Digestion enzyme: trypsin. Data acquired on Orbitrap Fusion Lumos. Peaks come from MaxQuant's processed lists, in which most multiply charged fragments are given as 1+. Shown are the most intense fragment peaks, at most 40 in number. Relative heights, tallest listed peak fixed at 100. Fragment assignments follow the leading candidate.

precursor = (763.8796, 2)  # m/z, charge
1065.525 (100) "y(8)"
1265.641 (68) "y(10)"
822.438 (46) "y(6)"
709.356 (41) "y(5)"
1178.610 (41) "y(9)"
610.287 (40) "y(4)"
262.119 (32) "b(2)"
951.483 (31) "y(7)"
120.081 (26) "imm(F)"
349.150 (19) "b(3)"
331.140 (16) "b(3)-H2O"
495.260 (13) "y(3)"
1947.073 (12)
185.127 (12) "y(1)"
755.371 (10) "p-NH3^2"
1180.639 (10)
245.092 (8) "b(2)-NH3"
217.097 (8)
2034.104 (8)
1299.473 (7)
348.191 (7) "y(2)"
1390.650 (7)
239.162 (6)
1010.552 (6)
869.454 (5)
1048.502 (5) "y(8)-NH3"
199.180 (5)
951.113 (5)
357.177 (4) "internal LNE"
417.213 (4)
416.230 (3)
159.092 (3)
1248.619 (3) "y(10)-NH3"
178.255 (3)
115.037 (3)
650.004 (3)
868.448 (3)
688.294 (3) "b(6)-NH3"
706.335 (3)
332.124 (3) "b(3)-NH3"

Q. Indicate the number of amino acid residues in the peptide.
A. Number of residues: 12.

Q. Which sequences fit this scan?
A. FNSLNELVDFYR[Label:13C(6)15N(4)]
Certainty: 99%
Other candidates: none close

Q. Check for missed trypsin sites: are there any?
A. Zero missed sites.

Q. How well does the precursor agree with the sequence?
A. The error is +0.4 ppm relative to the theoretical m/z of 763.8793.

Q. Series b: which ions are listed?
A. b2 and b3.